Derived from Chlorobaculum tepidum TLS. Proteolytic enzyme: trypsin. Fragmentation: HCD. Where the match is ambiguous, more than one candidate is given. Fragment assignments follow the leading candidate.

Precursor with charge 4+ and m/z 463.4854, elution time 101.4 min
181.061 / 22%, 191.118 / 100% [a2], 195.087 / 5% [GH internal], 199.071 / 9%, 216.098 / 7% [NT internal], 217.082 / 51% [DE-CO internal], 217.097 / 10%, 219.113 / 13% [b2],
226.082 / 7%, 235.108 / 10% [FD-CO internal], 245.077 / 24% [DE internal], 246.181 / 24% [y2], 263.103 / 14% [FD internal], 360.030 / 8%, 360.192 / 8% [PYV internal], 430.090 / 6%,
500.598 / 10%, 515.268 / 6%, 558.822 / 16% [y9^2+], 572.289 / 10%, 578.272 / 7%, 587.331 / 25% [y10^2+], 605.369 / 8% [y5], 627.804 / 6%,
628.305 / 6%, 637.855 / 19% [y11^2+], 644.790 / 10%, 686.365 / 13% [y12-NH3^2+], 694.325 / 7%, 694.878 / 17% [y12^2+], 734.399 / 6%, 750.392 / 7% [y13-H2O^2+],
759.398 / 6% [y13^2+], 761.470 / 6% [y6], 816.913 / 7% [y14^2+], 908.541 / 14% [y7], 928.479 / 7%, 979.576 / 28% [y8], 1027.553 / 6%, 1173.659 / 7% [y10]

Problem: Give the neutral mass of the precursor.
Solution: Neutral mass = 4 × (m/z − 1.00728) = 1849.912 Da.

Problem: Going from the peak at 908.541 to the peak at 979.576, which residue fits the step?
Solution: Between the peaks lies a gap of 71.035, matching alanine (A), for which the residue mass is 71.037.

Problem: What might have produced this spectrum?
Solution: AFDENTGHAFRPYVVK [99%]

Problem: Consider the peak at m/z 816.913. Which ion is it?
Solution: Peak at m/z 816.913, assigned y14^2+: the last 14 residues (DENTGHAFRPYVVK), charge 2+.

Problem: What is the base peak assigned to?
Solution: Identity of m/z 191.118: a2 - the first 2 residues (AF), charge 1+, minus CO.

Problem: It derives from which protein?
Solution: Sulfur oxidation protein SoxB (soxB, Q8KDM5), residues 246 to 261.